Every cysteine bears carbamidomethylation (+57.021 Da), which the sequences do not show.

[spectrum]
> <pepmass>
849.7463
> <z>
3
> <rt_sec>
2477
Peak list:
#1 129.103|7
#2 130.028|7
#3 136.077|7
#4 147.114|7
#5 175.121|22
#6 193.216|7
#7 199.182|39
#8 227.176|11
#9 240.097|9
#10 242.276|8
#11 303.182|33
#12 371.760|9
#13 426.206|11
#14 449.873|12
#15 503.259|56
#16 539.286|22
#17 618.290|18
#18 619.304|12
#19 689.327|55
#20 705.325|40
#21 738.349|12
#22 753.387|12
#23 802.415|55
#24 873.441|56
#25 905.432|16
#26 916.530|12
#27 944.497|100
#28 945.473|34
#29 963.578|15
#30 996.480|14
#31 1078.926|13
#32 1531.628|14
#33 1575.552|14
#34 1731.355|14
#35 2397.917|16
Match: SEIGN[+0.9840]VKKQCADLETAIADAEQR (45%); else SEIGNVKKQ[+0.9840]CADLETAIADAEQR (25%); else SEIGNVKKQCADLETAIADAEQR as its M+1 isotope (20%)
Protein match: Keratin, type II cytoskeletal 72 (KRT72, Q14CN4) | Species: Homo sapiens | Precursor neutral mass: 2546.217 Da
Labelled peaks for the leading candidate:
175.121 y1
303.182 y2
503.259 y4
618.290 y5
689.327 y6
802.415 y7
873.441 y8

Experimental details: Material from Homo sapiens was analysed. Peptides were produced with trypsin as the protease. For these spectra the fragmentation method was HCD.